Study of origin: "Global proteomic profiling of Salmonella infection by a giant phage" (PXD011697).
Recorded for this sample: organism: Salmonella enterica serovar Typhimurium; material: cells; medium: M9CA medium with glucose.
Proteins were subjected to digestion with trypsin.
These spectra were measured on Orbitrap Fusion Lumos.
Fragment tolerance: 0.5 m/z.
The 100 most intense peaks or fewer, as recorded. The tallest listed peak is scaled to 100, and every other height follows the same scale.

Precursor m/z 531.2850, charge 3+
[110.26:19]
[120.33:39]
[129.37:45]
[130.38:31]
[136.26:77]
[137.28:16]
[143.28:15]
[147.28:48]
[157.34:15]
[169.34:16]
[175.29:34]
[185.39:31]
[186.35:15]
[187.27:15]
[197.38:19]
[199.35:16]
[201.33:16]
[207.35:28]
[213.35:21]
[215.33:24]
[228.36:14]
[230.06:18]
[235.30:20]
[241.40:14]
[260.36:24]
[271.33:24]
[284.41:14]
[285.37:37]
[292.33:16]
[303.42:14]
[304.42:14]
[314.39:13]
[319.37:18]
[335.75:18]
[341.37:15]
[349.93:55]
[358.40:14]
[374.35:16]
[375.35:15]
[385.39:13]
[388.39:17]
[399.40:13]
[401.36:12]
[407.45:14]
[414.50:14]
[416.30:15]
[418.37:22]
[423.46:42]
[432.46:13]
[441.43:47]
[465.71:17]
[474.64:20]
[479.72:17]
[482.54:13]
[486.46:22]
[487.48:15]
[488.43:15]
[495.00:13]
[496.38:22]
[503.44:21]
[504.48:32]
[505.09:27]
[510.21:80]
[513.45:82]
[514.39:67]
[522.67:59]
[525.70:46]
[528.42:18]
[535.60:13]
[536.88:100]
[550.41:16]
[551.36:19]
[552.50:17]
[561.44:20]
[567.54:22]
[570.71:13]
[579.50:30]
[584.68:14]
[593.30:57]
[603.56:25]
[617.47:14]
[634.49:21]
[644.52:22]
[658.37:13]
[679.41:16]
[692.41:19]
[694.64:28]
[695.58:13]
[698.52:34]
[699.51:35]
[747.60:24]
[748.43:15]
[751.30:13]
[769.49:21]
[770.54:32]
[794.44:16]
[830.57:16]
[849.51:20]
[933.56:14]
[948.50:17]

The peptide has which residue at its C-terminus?
It is lysine (K).

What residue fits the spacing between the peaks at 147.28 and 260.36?
The separation is 113.08, consistent with leucine or isoleucine (L/I) at residue mass 113.08.

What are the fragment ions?
mz,ion
110.26,immonium H
120.33,immonium F
129.37,a1 or y1-H2O
147.28,y1
260.36,y2
285.37,b4^2+
349.93,b5^2+
374.35,y6^2+
407.45,y3
423.46,b6^2+
441.43,b3
525.70,p-H2O^3+
536.88,b8^2+
593.30,b9^2+
634.49,y5
698.52,b5
747.60,y6
748.43,y6 isotope

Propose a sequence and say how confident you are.
1. RFHQEM[Oxidation]LNLFLK, 0.99

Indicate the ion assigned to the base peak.
m/z 536.88: b8^2+, the first 8 residues (RFHQEMLN), charge 2+.